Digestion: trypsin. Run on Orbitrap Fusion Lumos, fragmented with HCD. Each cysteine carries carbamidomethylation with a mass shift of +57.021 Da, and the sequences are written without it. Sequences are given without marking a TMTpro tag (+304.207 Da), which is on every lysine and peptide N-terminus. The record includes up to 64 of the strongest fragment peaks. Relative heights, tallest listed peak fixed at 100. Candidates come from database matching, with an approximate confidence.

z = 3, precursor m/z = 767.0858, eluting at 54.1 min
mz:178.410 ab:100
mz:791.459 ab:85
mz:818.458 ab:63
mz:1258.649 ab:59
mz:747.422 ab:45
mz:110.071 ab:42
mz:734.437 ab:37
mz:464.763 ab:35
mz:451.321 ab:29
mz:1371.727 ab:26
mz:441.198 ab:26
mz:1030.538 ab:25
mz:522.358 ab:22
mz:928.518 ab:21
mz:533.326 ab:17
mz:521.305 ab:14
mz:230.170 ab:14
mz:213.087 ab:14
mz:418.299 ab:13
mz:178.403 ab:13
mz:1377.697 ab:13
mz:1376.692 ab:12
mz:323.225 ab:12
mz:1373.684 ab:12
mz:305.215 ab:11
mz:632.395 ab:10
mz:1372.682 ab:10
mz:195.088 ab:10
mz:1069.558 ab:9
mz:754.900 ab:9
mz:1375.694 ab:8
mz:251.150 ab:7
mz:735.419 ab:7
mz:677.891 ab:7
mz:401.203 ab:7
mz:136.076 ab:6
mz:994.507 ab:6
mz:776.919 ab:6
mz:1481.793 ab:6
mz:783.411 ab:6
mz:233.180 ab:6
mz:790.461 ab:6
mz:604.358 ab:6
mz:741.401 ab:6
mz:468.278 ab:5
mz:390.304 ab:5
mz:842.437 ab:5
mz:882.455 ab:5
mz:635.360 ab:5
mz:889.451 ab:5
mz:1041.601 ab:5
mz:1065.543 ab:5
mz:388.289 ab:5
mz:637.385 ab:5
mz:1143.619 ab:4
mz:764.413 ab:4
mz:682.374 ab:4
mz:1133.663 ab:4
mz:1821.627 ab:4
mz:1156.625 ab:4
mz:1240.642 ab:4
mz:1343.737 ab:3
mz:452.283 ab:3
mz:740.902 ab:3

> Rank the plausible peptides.
IDVDAPDIDIHGPDAK
Probability: 99%
Close rivals: none

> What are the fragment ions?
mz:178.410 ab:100 [unknown]
mz:791.459 ab:85 [y5]
mz:818.458 ab:63 [b5]
mz:1258.649 ab:59 [b9]
mz:747.422 ab:45 [b4]
mz:110.071 ab:42 [imm. H]
mz:734.437 ab:37 [y4]
mz:464.763 ab:35 [y6++]
mz:451.321 ab:29 [y1]
mz:1371.727 ab:26 [b10]
mz:441.198 ab:26 [int(PDID)]
mz:1030.538 ab:25 [b7]
mz:522.358 ab:22 [y2]
mz:928.518 ab:21 [y6]
mz:533.326 ab:17 [b2]
mz:521.305 ab:14 [y7++]
mz:230.170 ab:14 [unknown]
mz:213.087 ab:14 [int(PD)]
mz:418.299 ab:13 [b1]
mz:178.403 ab:13 [unknown]
mz:1377.697 ab:13 [unknown]
mz:1376.692 ab:12 [unknown]
mz:323.225 ab:12 [unknown]
mz:1373.684 ab:12 [unknown]
mz:305.215 ab:11 [cleaved tag]
mz:632.395 ab:10 [b3]
mz:1372.682 ab:10 [unknown]
mz:195.088 ab:10 [int(HG)]
mz:1069.558 ab:9 [unknown]
mz:754.900 ab:9 [b11++]
mz:1375.694 ab:8 [unknown]
mz:251.150 ab:7 [int(IH)]
mz:735.419 ab:7 [unknown]
mz:677.891 ab:7 [unknown]
mz:401.203 ab:7 [unknown]
mz:136.076 ab:6 [unknown]
mz:994.507 ab:6 [unknown]
mz:776.919 ab:6 [y12++]
mz:1481.793 ab:6 [y11]
mz:783.411 ab:6 [b12++]
mz:233.180 ab:6 [unknown]
mz:790.461 ab:6 [a5]
mz:604.358 ab:6 [unknown]
mz:741.401 ab:6 [y11++]
mz:468.278 ab:5 [unknown]
mz:390.304 ab:5 [a1]
mz:842.437 ab:5 [unknown]
mz:882.455 ab:5 [unknown]
mz:635.360 ab:5 [y9++]
mz:889.451 ab:5 [b14++]
mz:1041.601 ab:5 [y7]
mz:1065.543 ab:5 [unknown]
mz:388.289 ab:5 [unknown]
mz:637.385 ab:5 [y3]
mz:1143.619 ab:4 [b8]
mz:764.413 ab:4 [unknown]
mz:682.374 ab:4 [unknown]
mz:1133.663 ab:4 [unknown]
mz:1821.627 ab:4 [unknown]
mz:1156.625 ab:4 [y8]
mz:1240.642 ab:4 [b9-H2O]
mz:1343.737 ab:3 [a10]
mz:452.283 ab:3 [unknown]
mz:740.902 ab:3 [unknown]

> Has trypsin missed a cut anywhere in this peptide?
No missed sites.

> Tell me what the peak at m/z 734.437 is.
That's y4 at m/z 734.437, in other words the last 4 residues (PDAK), charge 1+.

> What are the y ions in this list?
y1, y2, y3, y4, y5, y6, y7, y8, y9, y11 and y12.